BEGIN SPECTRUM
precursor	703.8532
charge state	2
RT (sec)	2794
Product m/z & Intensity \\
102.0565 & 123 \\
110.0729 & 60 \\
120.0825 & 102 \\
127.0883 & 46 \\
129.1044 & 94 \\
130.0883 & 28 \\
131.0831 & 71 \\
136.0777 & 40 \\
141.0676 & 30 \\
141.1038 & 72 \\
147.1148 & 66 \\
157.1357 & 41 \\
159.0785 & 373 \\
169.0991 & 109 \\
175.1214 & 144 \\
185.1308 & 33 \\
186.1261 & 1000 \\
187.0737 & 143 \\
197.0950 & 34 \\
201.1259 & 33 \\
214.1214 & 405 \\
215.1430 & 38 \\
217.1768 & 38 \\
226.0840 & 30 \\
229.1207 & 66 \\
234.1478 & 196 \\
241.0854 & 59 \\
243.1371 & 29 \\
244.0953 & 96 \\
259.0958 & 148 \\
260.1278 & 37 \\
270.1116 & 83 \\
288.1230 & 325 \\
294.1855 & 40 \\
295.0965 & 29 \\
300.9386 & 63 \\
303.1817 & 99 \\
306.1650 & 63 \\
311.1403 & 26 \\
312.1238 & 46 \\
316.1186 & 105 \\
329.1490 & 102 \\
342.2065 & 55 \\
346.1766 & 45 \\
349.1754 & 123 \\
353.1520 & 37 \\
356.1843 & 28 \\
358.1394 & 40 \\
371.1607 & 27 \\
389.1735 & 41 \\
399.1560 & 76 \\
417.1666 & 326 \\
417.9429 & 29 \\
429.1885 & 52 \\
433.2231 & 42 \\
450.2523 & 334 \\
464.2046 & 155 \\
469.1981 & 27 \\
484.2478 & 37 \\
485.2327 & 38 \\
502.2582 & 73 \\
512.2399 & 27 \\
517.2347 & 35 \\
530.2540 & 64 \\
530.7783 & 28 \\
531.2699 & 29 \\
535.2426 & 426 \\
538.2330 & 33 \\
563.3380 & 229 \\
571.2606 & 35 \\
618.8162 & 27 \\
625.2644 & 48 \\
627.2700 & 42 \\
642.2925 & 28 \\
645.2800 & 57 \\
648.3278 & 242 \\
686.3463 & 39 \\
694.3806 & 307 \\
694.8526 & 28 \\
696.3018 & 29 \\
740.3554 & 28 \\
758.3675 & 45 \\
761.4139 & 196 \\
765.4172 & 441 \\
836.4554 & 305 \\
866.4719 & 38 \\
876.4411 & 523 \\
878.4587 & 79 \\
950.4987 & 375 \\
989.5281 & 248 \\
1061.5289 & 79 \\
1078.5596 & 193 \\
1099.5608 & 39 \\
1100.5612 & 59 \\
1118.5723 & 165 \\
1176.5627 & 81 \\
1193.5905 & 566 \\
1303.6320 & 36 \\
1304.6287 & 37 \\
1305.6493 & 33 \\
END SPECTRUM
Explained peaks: a2 = 186.1261, y10 = 1193.5905, y6 = 765.4172, b2 = 214.1214, y8 = 950.4987, y3 = 450.2523, y5 = 694.3806, y7 = 836.4554, y4 = 563.3380, y9 = 1078.5596, y1 = 175.1214, Imm-F = 120.0825, b3 = 329.1490, y2 = 303.1817, int DQ = 244.0953, y10-NH3 = 1176.5627, y9-NH3 = 1061.5289, b6-NH3 = 625.2644, b3-NH3 = 312.1238, y3-NH3 = 433.2231, int DQN = 358.1394, b5 = 571.2606, b2-NH3 = 197.0950, y9-NH3^2 = 531.2699, b7-NH3 = 696.3018, b6 = 642.2925, p-H2O^2 = 694.8526, b3-H2O = 311.1403
Interpretation: NVDQNAAMIFQR [99%]
Elemental formula: C59H95N19O19S; Monoisotopic mass: 1405.6772 Da; Share of listed intensity explained: 45%; Backbone bonds with an ion: 10 of 11; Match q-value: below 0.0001; Measured neutral mass: 1405.692 Da
Apparently also in the isolation window: TGEEIDLIADDSK, charge 2, m/z 703.35; its peaks: y1 = 147.1148, b2 = 159.0785, y2 = 234.1478, b3 = 288.1230, y3 = 349.1754, b4 = 417.1666, y4 = 464.2046, b5 = 530.2540, y5 = 535.2426, b6 = 645.2800, y6 = 648.3278, b7 = 758.3675, y7 = 761.4139, y8 = 876.4411, y9 = 989.5281, y10 = 1118.5723

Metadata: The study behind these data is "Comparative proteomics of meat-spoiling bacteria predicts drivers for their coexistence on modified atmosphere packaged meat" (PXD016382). Recorded for this sample: material: bacterial cells; medium: meat simulation medium; time: exponential growth phase. Protease for the digest: trypsin. MS/MS on Q Exactive HF-X, fragmentation by HCD.